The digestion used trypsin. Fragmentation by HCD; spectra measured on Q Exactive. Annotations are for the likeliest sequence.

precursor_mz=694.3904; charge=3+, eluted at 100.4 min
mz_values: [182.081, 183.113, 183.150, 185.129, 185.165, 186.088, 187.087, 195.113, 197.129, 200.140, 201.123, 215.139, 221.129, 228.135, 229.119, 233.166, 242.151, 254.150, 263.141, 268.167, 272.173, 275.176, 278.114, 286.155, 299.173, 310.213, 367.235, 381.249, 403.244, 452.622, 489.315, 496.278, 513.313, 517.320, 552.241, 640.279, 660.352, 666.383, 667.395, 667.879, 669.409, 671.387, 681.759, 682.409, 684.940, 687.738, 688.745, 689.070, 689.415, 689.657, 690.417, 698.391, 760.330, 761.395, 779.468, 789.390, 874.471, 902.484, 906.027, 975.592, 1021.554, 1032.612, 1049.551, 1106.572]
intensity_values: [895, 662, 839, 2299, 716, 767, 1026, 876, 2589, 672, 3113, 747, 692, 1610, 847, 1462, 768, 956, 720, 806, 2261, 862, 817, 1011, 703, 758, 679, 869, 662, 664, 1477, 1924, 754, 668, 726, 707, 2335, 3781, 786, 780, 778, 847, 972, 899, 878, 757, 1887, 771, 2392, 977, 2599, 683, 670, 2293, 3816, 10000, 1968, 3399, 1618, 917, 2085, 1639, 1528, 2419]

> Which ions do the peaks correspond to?
254.150 -> GPV internal; 310.213 -> PVL internal; 367.235 -> GPVL internal; 381.249 -> PVLA internal; 403.244 -> b3; 496.278 -> y4; 660.352 -> b5; 666.383 -> y6; 761.395 -> a6; 779.468 -> y7; 789.390 -> b6; 902.484 -> b7; 975.592 -> y9; 1021.554 -> a8; 1032.612 -> y10; 1049.551 -> b8; 1106.572 -> b9

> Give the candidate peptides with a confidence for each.
RVFQEEIFGPVLAVTTFK [0.99]

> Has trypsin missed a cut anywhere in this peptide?
1 (after R1).